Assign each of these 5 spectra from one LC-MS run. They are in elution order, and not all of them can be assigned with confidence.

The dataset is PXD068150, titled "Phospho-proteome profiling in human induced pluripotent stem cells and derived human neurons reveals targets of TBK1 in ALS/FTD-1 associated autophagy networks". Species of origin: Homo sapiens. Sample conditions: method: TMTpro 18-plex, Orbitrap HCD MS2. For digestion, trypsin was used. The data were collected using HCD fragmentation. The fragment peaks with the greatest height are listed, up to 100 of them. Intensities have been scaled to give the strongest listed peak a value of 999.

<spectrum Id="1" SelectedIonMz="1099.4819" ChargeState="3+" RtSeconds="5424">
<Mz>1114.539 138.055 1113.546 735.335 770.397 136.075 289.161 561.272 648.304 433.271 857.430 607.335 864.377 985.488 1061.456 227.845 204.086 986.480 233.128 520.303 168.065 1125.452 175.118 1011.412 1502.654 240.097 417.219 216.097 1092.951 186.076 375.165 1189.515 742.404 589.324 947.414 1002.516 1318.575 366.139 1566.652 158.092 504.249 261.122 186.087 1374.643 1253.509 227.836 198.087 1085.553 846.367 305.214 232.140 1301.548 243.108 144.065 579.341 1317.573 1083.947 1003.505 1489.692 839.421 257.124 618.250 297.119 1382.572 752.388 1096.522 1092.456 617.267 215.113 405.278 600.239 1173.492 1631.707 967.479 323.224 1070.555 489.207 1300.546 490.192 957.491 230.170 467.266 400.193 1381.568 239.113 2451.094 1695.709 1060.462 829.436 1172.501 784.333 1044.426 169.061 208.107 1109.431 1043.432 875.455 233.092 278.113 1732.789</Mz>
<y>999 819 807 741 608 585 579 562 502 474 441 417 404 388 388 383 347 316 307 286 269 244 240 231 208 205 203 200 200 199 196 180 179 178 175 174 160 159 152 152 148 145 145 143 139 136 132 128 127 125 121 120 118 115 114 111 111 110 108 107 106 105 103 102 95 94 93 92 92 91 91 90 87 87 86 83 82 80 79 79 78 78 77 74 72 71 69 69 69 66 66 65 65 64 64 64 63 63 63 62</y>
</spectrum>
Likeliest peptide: [+304.2071]-QSSYSQQPYNN[+0.9840]QGQQQNM[+15.9949]ESSGSQGGR
Chance of being right: 40%
Other possibilities: [+304.2071]-QSSYSQQPYN[+0.9840]NQGQQQNM[+15.9949]ESSGSQGGR, 35%; [+304.2071]-QSSYSQQ[+0.9840]PYNNQGQQQNM[+15.9949]ESSGSQGGR, 10%; [+304.2071]-QSSYSQQPYNNQ[+0.9840]GQQQNM[+15.9949]ESSGSQGGR, 5%
Too few site-determining ions to place the modification firmly.
Species: Homo sapiens
Explained peaks for the first candidate:
136.075  immonium Y
158.092  y1-NH3
175.118  y1
186.087  int. QG
198.087  int. SQ-H2O
215.113  y2-NH3
216.097  int. SQ
232.140  y2
233.128  int. PY-CO
243.108  int. QN
257.124  int. QQ
261.122  int. PY
278.113  int. YN
289.161  y3
305.214  tag ion
375.165  int. PYN
400.193  y4-NH3
405.278  a1
417.219  y4
433.271  b1
490.192  int. PYNN[+0.9840]
504.249  y5
520.303  b2
561.272  y6
579.341  a3
589.324  b3-H2O
607.335  b3
618.250  y12-H2O²⁺
648.304  y7
735.335  y8
742.404  a4
752.388  b4-H2O
770.397  b4
829.436  a5
839.421  b5-H2O
846.367  y9-H2O
857.430  b5
864.377  y9
947.414  y10-CH4SO
957.491  a6
967.479  b6-H2O
985.488  b6
1011.412  y10
1061.456  y11-CH4SO
1085.553  a7
1092.456  y20²⁺
1092.951  y20²⁺ M+1
1096.522  b7-NH3
1113.546  b7
1125.452  y11
1189.515  y12-CH4SO
1253.509  y12
1317.573  y13-CH4SO
1318.575  y13-CH4SO M+1
1381.568  y13
1382.572  y13 M+1
1502.654  y15-CH4SO
1566.652  y15

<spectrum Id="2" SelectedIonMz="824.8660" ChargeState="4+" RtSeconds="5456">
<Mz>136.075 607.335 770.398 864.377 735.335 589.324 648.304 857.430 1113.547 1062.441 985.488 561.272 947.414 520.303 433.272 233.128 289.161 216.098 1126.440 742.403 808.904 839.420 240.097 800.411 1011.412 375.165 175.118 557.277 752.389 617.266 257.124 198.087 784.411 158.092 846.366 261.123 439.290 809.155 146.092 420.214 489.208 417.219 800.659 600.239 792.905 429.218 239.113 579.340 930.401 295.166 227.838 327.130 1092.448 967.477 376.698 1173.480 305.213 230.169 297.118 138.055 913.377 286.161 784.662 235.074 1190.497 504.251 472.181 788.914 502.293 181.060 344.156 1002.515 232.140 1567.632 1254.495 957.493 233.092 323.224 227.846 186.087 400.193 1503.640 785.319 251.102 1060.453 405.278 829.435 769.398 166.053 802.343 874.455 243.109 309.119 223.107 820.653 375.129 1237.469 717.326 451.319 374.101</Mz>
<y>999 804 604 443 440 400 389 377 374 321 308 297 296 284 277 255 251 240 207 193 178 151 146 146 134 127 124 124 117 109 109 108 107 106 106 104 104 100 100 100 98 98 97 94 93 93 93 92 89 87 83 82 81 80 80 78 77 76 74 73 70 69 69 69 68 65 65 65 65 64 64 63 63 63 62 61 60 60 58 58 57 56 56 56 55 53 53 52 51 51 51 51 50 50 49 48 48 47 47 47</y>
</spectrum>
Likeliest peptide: [+304.2071]-QSSYSQQPYNNQGQQQN[+0.9840]M[+15.9949]ESSGSQGGR
Chance of being right: 99%
Calculated mass: 3295.4357 Da
Mass error: -0.2 ppm
Intensity explained: 76%
Species: Homo sapiens
Order taken from the database: P8-Q12, G13-Q15
Explained peaks:
136.075  immonium Y
158.092  y1-NH3
175.118  y1
186.087  int. QG
198.087  int. SQ-H2O
216.098  int. SQ
223.107  int. SY-CO
232.140  y2
233.092  int. SY-H2O
233.128  int. PY-CO
243.109  int. NQ
251.102  int. SY
257.124  int. QQ
261.123  int. PY
289.161  y3
305.213  tag ion
344.156  int. SQQ
375.165  int. PYN
400.193  y4-NH3
405.278  a1
417.219  y4
433.272  b1
489.208  int. PYNN
502.293  b2-H2O
504.251  y5
520.303  b2
561.272  y6
579.340  a3
589.324  b3-H2O
607.335  b3
617.266  int. PYNNQ
648.304  y7
717.326  y8-H2O
735.335  y8
742.403  a4
752.389  b4-H2O
770.398  b4
829.435  a5
839.420  b5-H2O
846.366  y9-H2O
857.430  b5
864.377  y9
947.414  y10-CH4SO
957.493  a6
967.477  b6-H2O
985.488  b6
1011.412  y10
1060.453  y20-CH4SO²⁺
1062.441  y11-CH4SO
1092.448  y20²⁺
1113.547  b7
1126.440  y11
1190.497  y12-CH4SO
1237.469  y12-NH3
1254.495  y12
1503.640  y15-CH4SO
1567.632  y15

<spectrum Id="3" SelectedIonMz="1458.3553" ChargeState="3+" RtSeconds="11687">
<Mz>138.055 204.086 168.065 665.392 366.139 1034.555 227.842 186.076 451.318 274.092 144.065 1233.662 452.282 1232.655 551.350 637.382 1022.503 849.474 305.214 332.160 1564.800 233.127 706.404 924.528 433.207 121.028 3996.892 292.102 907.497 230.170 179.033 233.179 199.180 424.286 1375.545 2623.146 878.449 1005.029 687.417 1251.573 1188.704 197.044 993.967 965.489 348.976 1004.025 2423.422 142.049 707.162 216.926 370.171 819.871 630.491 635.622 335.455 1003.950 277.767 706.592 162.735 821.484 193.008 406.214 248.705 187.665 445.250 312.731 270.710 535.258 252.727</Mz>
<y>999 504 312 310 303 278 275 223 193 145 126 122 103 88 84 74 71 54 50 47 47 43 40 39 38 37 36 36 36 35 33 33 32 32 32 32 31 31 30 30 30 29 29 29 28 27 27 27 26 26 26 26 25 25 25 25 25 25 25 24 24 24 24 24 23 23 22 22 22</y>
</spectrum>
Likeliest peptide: [+304.2071]-FVNPSGQPTPYATTQLIQSNLSNNM[+15.9949]NNGSGDS[+79.9663]GEK[+304.2071] isolated at M+1
Chance of being right: 45%
Other possibilities: [+304.2071]-FVNPSGQPTPYATTQLIQS[+79.9663]NLSNNM[+15.9949]NN[+0.9840]GSGDSGEK[+304.2071], 15%; [+304.2071]-FVNPSGQPTPYATTQLIQSNLSNNM[+15.9949]NNGS[+79.9663]GDSGEK[+304.2071] isolated at M+1, 5%; [+304.2071]-FVNPSGQPTPYATTQLIQS[+79.9663]NLSNN[+0.9840]M[+15.9949]NNGSGDSGEK[+304.2071], 5%
Explained peaks for the first candidate:
305.214  tag ion
332.160  int. PYA
370.171  int. PSGQ
424.286  a1
433.207  int. TPYA
451.318  y1
452.282  b1
551.350  b2
637.382  y3
665.392  b3
706.404  y4-H3PO4
821.484  a5
849.474  b5
878.449  y6-H3PO4
965.489  y7-H3PO4
1022.503  y8-H3PO4
1034.555  b7
1232.655  b9
1233.662  b9 M+1

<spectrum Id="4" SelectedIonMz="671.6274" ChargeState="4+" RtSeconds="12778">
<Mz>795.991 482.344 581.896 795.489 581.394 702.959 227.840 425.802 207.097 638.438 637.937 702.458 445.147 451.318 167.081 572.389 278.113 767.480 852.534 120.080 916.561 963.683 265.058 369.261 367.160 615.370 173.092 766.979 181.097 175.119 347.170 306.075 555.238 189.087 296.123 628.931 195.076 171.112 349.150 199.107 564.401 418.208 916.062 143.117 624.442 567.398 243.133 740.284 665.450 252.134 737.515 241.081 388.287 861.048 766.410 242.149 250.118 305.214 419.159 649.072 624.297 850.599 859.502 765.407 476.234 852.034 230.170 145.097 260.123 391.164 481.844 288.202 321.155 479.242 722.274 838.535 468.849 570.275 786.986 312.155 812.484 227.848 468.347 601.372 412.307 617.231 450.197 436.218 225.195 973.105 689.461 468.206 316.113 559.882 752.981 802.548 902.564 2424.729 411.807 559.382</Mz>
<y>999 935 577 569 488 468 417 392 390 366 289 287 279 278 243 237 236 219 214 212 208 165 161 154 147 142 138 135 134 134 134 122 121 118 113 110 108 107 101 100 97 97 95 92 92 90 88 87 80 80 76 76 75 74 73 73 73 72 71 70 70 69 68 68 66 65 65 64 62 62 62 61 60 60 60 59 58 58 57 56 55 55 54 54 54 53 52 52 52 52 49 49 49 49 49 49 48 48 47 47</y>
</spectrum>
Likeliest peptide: [+304.2071]-K[+304.2071]IIPTLEEGLQLPS[+79.9663]PTATS
Chance of being right: 95%
Calculated mass: 2682.4742 Da
Mass error: +2.3 ppm
Intensity explained: 52%
Species: Homo sapiens
Specificity: one end was not made by the enzyme
Order taken from the database: P4-T5, P13-S14, P15-A17, T18-S19
Explained peaks:
189.087  y2-H2O
207.097  y2
260.123  y3-H2O
305.214  tag ion
316.113  int. EEG
369.261  b1²⁺
425.802  b2²⁺
476.234  y5
482.344  b3²⁺
570.275  int. PTLEE
572.389  b5-H2O²⁺
581.394  b5²⁺
581.896  b5²⁺ M+1
628.931  b6-H2O²⁺
637.937  b6²⁺
638.438  b6²⁺ M+1
702.458  b7²⁺
702.959  b7²⁺ M+1
722.274  y7-H2O
737.515  b1
740.284  y7
766.979  b8²⁺
767.480  b8²⁺ M+1
795.489  b9²⁺
795.991  b9²⁺ M+1
850.599  b2
852.034  b10²⁺
916.062  b11²⁺
963.683  b3

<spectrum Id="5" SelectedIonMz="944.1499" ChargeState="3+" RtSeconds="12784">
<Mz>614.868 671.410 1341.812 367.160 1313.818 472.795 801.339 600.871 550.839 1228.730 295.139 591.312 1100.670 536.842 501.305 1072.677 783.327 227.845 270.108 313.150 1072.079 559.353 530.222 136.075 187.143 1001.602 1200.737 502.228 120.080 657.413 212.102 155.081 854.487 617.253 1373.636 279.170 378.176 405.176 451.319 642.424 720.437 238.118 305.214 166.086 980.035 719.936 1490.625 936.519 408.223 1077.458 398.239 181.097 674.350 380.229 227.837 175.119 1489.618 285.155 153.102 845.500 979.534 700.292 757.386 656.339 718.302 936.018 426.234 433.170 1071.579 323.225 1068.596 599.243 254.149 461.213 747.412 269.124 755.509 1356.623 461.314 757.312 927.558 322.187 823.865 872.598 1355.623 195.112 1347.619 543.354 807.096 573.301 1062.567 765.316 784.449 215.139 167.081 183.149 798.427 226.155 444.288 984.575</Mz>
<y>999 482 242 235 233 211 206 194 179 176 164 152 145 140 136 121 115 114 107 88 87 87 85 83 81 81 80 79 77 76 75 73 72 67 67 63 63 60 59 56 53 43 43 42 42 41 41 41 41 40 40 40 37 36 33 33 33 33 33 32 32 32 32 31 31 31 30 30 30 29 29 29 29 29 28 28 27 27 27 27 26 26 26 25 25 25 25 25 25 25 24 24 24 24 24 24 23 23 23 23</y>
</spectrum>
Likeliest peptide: [+304.2071]-RVVLGDGVQLPPGDYSTT[+79.9663]PGGTLF
Chance of being right: 70%
Other possibilities: [+304.2071]-RVVLGDGVQLPPGDYST[+79.9663]TPGGTLF, 15%; [+304.2071]-RVVLGDGVQLPPGDYS[+79.9663]TTPGGTLF, 10%
Too few site-determining ions to place the modification firmly.
Species: Homo sapiens
Explained peaks for the first candidate:
120.080  immonium F
136.075  immonium Y
155.081  int. PG
166.086  y1
187.143  int. TL-CO
195.112  int. PP
212.102  int. PGG
215.139  int. TL
270.108  int. PGD
279.170  y2
285.155  int. GVQ
305.214  tag ion
313.150  int. PGGT
367.160  int. PPGD
398.239  int. GVQL
426.234  int. PGGTL
433.170  int. PGDY
461.314  b1
472.795  b6²⁺
501.305  b7²⁺
530.222  int. PPGDY
543.354  b2-NH3
550.839  b8²⁺
573.301  y6-H2O
591.312  y6
614.868  b9²⁺
617.253  int. PPGDYS
642.424  b3-NH3
671.410  b10²⁺
674.350  y7-H3PO4
719.936  b11²⁺
720.437  b11²⁺ M+1
755.509  b4-NH3
854.487  b14²⁺
927.558  b6-NH3
936.018  b15²⁺
936.519  b15²⁺ M+1
979.534  b16²⁺
980.035  b16²⁺ M+1
984.575  b7-NH3
1001.602  b7
1071.579  b18-H3PO4²⁺
1072.677  a8
1100.670  b8
1200.737  a9
1228.730  b9
1313.818  a10
1341.812  b10
1489.618  y14
1490.625  y14 M+1